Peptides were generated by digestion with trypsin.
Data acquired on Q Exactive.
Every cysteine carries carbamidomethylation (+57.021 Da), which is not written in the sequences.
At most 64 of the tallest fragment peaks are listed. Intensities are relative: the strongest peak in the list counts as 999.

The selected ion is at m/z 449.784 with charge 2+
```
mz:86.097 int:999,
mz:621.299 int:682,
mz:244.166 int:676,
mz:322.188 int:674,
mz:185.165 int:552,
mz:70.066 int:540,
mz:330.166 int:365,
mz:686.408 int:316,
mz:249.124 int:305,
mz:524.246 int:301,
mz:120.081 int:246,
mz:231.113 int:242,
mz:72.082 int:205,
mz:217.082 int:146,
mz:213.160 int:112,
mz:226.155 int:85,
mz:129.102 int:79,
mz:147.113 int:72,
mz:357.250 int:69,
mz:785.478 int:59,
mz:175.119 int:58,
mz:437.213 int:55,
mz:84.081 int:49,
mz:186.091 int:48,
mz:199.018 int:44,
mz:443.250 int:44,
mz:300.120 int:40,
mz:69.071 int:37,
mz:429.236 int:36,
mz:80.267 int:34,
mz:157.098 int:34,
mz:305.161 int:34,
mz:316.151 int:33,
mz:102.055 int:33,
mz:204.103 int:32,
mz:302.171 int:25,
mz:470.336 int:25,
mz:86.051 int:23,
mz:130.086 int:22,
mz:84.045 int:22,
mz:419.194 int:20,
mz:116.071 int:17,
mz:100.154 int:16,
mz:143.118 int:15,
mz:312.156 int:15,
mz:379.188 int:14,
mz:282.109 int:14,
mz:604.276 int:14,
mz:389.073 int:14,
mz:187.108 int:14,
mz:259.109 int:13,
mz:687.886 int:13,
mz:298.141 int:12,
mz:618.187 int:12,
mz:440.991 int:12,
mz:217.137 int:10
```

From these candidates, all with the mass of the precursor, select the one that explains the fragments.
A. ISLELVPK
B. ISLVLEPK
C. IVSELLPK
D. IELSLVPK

C, namely IVSELLPK.

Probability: 99%
Interpreted peaks: 86.097 = immonium L/I, 244.166 = y2, 185.165 = a2, 70.066 = immonium P, 330.166 = int. SEL, 686.408 = y6, 72.082 = immonium V, 217.082 = int. SE, 213.160 = b2, 226.155 = y2-H2O, 129.102 = y1-H2O, 147.113 = y1, 357.250 = y3, 785.478 = y7, 84.081 = immonium K-NH3, 443.250 = int. SELL, 429.236 = b4, 316.151 = int. VSE, 102.055 = immonium E, 470.336 = y4, 130.086 = y1-NH3, 84.045 = immonium E-H2O, 312.156 = int. SEL-H2O, 187.108 = int. VS, 298.141 = int. VSE-H2O